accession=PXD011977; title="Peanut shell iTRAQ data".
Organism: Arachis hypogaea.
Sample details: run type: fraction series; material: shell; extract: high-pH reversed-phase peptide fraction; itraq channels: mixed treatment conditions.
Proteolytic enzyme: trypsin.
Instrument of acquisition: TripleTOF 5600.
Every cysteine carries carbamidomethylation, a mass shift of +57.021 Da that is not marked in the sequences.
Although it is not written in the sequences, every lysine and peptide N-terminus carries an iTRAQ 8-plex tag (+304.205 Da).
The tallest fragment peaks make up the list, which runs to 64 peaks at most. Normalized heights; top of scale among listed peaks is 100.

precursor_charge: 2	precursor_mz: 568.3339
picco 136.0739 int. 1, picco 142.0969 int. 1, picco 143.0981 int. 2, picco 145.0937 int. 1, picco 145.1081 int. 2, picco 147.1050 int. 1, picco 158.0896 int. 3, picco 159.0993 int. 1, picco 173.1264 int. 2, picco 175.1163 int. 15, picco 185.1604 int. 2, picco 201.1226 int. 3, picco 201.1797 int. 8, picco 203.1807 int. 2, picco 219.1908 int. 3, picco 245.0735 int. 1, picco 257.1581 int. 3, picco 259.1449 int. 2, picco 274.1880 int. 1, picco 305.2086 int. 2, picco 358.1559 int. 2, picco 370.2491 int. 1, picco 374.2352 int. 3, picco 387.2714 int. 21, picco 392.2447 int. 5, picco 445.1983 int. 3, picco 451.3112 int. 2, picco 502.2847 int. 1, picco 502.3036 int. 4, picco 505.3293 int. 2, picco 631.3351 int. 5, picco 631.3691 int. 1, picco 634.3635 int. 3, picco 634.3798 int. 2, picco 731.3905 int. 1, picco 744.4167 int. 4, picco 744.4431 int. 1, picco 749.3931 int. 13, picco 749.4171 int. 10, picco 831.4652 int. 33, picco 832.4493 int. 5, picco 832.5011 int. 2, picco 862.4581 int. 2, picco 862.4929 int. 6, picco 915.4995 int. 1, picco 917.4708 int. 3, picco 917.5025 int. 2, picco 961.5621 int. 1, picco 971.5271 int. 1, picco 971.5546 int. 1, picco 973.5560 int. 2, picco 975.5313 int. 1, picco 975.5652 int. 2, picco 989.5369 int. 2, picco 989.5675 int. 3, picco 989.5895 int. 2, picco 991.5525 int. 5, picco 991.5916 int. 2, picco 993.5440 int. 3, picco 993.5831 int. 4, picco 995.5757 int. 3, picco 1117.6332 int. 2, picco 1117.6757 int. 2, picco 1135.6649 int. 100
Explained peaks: y_1 +R at 175.1163 | y_2 +V at 274.1880 | y_3 +L at 387.2714 | y_4 +D at 502.3036 | y_5 +E at 631.3351 | y_6 +L at 744.4167 | b_1 +S at 392.2447 | b_2 +L at 505.3293 | b_3 +E at 634.3635 | b_4 +D at 749.3931 | b_5 +L at 862.4929 | b_6 +V at 961.5621 | y_1-NH3 at 158.0896 | y_2-NH3 at 257.1581 | y_3-NH3 at 370.2491 | b_4-H2O at 731.3905 | prec at 1135.6649
Suggested sequence: SLEDLVR (probable, 95%)
Modifications: only the fixed ones | Molecular formula: C42[13C]7H86N13[15N]O16 | Calculated mass: 1134.6551 Da | Error: -1.7 ppm | Cleavages seen: 6 of 6 | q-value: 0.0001 | Precursor neutral mass: 1134.653 Da | Order not shown by the fragments: none